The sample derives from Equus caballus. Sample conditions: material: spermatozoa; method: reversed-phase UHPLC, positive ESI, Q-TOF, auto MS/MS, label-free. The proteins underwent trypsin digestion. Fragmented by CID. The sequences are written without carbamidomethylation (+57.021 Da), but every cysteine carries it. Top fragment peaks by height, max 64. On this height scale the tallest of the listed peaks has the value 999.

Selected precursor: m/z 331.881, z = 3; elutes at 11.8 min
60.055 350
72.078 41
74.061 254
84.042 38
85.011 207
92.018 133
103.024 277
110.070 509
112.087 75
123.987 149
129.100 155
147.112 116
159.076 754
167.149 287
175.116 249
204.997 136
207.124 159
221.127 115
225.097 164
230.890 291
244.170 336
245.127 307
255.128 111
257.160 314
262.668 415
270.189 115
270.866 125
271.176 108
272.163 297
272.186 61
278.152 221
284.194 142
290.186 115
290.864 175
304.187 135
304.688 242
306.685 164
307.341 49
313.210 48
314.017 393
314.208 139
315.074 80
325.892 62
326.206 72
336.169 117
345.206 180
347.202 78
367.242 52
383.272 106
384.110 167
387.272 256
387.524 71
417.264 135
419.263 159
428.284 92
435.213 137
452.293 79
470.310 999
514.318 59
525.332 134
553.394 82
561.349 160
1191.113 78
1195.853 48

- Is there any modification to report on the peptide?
  No, nothing to report.

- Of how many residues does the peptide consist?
  Its length is 8 residues.

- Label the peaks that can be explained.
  {"immonium V": 72.078, "immonium H": 110.070, "immonium R-NH3": 112.087, "y1": 175.116, "y4²⁺": 262.668, "b2": 270.189, "y2-NH3": 271.176, "b5²⁺": 304.187, "int LIS": 314.208, "parent-NH3³⁺": 326.206, "b6-NH3²⁺": 345.206, "b3": 383.272, "y3": 387.272, "y7²⁺": 419.263, "b4-H2O": 452.293, "b4": 470.310}

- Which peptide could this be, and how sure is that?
  1. RLISHVIR [firm]

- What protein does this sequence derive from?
  LRRC37A/B like protein 1 C-terminal domain-containing protein (LOC100063851, A0A9L0T5T2), residues 1835 to 1842.

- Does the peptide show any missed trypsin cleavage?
  1: after R1.

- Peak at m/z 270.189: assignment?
  That's b2 at m/z 270.189, in other words the first 2 residues (RL), charge 1+.

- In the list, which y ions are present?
  y1, y3, y4 and y7.